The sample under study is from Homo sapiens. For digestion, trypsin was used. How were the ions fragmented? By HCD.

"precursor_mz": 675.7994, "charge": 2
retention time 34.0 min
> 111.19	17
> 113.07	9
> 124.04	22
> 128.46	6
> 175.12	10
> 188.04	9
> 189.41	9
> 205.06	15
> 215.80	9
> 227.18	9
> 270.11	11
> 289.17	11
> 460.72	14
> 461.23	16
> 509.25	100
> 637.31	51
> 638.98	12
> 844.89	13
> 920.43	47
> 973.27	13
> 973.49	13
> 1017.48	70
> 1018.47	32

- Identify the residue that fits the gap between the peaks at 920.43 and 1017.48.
  The difference is 97.05, which corresponds to proline (P), residue mass 97.05.

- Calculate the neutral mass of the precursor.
  Taking the proton mass 1.00728 off the m/z and then multiplying by 2 gives 1349.584 Da.

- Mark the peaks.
  175.12 (y1), 205.06 (b2), 270.11 (b3-CH4SO), 460.72 (y7^2), 461.23 (y7^2 isotope), 509.25 (y8^2), 637.31 (y5), 920.43 (y7), 1017.48 (y8)

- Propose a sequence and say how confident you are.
  * GM(ox)EPPWGYQNR	0.99